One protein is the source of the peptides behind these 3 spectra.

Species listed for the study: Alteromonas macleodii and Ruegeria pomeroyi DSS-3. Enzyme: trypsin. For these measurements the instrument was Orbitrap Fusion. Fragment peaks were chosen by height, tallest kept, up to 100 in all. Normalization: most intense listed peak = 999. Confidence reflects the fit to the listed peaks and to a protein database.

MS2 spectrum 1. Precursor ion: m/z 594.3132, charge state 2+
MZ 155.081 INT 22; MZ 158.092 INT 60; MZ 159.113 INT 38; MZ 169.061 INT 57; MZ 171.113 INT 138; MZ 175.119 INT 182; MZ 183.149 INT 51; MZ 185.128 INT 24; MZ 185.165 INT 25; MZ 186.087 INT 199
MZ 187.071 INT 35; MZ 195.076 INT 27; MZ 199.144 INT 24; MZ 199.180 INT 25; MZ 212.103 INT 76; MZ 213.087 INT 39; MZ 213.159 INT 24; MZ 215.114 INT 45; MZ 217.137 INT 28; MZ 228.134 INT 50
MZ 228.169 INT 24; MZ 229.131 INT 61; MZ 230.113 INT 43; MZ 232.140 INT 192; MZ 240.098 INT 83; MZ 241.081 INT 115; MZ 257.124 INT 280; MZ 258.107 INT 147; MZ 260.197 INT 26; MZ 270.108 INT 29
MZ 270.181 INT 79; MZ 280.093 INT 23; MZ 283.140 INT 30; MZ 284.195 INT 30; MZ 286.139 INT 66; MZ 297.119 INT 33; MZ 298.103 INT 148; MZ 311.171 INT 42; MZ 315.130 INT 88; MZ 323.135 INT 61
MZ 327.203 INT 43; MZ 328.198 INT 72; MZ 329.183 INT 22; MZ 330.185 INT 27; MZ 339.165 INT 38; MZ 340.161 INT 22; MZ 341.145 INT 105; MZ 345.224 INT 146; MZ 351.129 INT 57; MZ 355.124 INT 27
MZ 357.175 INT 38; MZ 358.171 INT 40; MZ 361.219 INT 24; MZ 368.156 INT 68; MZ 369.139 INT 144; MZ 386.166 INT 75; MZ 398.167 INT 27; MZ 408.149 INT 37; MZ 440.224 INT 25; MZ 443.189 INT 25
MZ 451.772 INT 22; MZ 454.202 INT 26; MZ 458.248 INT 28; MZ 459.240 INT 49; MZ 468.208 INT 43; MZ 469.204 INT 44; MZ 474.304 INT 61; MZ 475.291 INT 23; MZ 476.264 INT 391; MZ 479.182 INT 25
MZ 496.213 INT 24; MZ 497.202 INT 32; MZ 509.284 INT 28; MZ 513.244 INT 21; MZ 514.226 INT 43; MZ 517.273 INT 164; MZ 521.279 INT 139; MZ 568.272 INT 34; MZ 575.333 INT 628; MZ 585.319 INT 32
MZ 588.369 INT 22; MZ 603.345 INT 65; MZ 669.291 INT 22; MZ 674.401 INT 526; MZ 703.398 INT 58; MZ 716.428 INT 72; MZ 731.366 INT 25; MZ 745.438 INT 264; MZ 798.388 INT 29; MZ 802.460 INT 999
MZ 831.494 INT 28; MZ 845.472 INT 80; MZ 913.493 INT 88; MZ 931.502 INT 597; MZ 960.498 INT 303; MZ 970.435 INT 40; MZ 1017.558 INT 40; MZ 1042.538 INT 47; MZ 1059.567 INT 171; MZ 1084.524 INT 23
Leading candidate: AGQEGAVVMLGR - very strong, 99%
Peaks accounted for: 175.119: y1, 232.140: y2, 345.224: y3, 476.264: y4, 575.333: y5, 674.401: y6, 745.438: y7, 802.460: y8, 931.502: y9, 1059.567: y10, 257.124: b3, 386.166: b4, 443.189: b5, 514.226: b6, 158.092: y1-NH3, 215.114: y2-NH3, 328.198: y3-NH3, 459.240: y4-NH3, 913.493: y9-H2O, 1042.538: y10-NH3, 521.279: y10-H2O(2+), 240.098: b3-NH3, 368.156: b4-H2O, 369.139: b4-NH3, 496.213: b6-H2O, 497.202: b6-NH3, 229.131: a3, 358.171: a4, 169.061: internal EG-H2O, 186.087: internal GQ, 187.071: internal EG, 199.144: internal VV, 228.134: internal GAV, 230.113: internal QE-CO, 258.107: internal QE, 270.181: internal AVV, 297.119: internal GQE-H2O, 315.130: internal GQE, 327.203: internal GAVV, 330.185: internal VVM
Likely also present: GIDAKDLSQLK, 2+, precursor 594.34. Ions: 171.113: b2, 260.197: y2, 286.139: b3, 357.175: b4, 475.291: y4, 588.369: y5, 703.398: y6, 831.494: y7, 1017.558: y9

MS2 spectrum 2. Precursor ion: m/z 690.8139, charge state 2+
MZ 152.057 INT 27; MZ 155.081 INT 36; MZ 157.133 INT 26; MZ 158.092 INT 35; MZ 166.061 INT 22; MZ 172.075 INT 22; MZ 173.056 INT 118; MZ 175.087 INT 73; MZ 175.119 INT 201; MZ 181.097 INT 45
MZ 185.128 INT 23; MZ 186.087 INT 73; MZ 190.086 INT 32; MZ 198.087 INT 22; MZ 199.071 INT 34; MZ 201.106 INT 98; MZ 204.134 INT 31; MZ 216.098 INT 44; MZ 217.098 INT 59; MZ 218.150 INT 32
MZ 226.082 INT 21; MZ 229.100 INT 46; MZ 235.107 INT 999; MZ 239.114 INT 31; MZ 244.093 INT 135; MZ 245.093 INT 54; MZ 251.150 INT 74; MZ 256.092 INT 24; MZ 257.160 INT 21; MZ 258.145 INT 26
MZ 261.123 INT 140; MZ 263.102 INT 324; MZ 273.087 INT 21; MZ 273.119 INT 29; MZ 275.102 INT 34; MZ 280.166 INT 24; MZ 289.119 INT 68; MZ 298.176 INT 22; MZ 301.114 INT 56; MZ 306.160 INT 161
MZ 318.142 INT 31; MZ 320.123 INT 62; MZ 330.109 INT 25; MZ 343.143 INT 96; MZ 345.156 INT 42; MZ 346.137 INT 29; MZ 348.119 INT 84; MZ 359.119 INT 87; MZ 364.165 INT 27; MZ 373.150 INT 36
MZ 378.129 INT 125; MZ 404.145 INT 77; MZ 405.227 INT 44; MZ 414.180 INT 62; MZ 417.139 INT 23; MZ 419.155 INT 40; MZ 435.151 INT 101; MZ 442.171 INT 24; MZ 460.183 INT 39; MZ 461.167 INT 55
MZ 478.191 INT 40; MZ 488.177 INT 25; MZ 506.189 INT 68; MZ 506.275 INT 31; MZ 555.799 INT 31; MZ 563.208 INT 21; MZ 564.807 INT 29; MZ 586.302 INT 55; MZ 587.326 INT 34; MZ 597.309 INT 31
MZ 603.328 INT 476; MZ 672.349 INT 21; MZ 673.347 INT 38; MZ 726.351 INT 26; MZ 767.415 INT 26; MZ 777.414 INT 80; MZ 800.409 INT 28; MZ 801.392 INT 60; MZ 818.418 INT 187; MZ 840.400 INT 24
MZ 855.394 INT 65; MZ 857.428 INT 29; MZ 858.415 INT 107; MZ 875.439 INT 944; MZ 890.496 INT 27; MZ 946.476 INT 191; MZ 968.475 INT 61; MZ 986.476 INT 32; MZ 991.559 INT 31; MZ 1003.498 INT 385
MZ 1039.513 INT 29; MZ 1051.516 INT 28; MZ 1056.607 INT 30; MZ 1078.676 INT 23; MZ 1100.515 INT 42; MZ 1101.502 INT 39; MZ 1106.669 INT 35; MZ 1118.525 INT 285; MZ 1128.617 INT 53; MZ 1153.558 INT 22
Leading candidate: DFDGAGQSPTVMR - very strong, 99%
Peaks accounted for: 175.119: y1, 306.160: y2, 405.227: y3, 506.275: y4, 603.328: y5, 818.418: y7, 875.439: y8, 946.476: y9, 1003.498: y10, 1118.525: y11, 263.102: b2, 378.129: b3, 435.151: b4, 506.189: b5, 563.208: b6, 158.092: y1-NH3, 586.302: y5-NH3, 672.349: y6-H2O, 800.409: y7-H2O, 801.392: y7-NH3, 857.428: y8-H2O, 858.415: y8-NH3, 986.476: y10-NH3, 1100.515: y11-H2O, 1101.502: y11-NH3, 245.093: b2-H2O, 417.139: b4-H2O, 488.177: b5-H2O, 235.107: a2, 478.191: a5, 173.056: internal DG, 186.087: internal GQ, 198.087: internal QS-H2O, 216.098: internal QS, 244.093: internal DGA, 273.119: internal GQS, 280.166: internal PTV-H2O, 298.176: internal PTV, 301.114: internal DGAG, 320.123: internal FDG

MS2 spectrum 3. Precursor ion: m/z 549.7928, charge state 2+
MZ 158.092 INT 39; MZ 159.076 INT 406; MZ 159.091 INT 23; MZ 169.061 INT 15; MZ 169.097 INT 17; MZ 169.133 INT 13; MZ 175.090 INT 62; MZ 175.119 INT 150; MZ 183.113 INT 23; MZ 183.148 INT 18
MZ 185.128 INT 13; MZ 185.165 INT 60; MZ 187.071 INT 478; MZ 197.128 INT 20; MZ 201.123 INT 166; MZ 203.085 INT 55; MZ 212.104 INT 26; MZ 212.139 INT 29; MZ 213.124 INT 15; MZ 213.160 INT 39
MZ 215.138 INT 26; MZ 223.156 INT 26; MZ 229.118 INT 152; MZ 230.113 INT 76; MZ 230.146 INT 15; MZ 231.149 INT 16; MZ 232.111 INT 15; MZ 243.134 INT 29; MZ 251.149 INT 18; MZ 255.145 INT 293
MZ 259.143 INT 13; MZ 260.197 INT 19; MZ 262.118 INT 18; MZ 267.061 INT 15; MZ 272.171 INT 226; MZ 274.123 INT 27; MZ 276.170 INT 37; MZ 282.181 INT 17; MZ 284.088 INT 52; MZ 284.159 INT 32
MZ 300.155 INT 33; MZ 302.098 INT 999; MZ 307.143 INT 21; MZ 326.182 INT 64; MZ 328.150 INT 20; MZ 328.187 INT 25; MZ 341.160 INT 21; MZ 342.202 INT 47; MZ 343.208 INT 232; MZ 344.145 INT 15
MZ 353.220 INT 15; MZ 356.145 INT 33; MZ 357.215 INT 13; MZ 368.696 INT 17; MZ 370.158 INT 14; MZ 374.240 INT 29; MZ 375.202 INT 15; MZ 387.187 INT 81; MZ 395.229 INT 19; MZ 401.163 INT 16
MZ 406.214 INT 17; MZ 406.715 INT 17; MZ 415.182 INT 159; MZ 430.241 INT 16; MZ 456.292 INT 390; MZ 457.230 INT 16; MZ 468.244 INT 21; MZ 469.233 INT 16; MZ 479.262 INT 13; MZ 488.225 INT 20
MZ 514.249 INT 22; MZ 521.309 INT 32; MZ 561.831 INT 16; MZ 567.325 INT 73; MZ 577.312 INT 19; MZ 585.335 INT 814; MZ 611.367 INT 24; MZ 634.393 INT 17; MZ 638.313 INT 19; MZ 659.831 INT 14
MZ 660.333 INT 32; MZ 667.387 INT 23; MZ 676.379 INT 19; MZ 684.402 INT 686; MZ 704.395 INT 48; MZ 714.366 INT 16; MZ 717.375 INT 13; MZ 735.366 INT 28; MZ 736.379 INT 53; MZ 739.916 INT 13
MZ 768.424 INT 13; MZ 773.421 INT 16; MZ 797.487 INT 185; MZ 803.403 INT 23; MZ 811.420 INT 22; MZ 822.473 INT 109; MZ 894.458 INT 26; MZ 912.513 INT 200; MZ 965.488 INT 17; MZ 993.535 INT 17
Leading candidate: DADLVELAPR - very strong, 99%
Peaks accounted for: 175.119: y1, 272.171: y2, 343.208: y3, 456.292: y4, 585.335: y5, 684.402: y6, 797.487: y7, 912.513: y8, 187.071: b2, 302.098: b3, 415.182: b4, 514.249: b5, 158.092: y1-NH3, 255.145: y2-NH3, 326.182: y3-NH3, 567.325: y5-H2O, 169.061: b2-H2O, 284.088: b3-H2O, 159.076: a2, 387.187: a4, 169.097: internal AP, 185.128: internal LA, 185.165: internal LV-CO, 201.123: internal DL-CO, 213.160: internal LV, 215.138: internal EL-CO, 229.118: internal DL, 243.134: internal EL, 282.181: internal LAP, 300.155: internal ADL, 328.187: internal DLV, 342.202: internal LVE, 457.230: internal DLVE

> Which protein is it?
YibQ protein (SPO2148, Q5LRI0, Ruegeria pomeroyi).

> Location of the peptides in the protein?
DADLVELAPR (59-68), DFDGAGQSPTVMR (413-425), AGQEGAVVMLGR (435-446).

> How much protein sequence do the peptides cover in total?
35 of the 481 residues, or 7%.